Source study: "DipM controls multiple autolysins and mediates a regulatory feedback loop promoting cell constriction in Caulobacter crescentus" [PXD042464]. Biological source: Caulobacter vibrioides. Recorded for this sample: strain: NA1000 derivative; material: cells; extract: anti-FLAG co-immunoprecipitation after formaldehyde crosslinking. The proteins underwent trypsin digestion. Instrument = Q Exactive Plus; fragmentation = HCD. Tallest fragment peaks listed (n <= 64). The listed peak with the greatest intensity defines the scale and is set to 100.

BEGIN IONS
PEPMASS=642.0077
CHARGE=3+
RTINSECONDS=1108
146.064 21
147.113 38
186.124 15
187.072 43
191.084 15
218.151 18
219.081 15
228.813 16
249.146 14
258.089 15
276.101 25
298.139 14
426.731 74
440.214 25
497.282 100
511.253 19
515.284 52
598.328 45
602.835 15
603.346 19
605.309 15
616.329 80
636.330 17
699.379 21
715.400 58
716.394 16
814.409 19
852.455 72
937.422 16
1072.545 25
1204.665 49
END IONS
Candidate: MSGASGKTPAAIHVTPEAAK
Reliability: highly likely, 90%
Calculated monoisotopic mass: 1922.9884 Da | Mass error: +6.7 ppm | Intensity explained: 67% | Backbone bonds with an ion: 9 of 19 | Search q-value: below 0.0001 | Protein match: Phosphogluconate dehydratase (edd, A0A0H3CB86) | Location: 514-533 | Order not shown by the fragments: M1-S2, A4-T8, P9-I12, P16-A18
Peak assignments: 616.329 -> y6, 426.731 -> y8++, 852.455 -> y8, 715.400 -> y7, 515.284 -> y5, 1204.665 -> y12, 598.328 -> y6-H2O, 147.113 -> y1, 276.101 -> b3, 1072.545 -> b12, 218.151 -> y2, 636.330 -> precursor-NH3+++, 605.309 -> b13++, 602.835 -> y12++, 258.089 -> b3-H2O, 186.124 -> internal GK, 219.081 -> b2, 191.084 -> a2, 298.139 -> internal PEA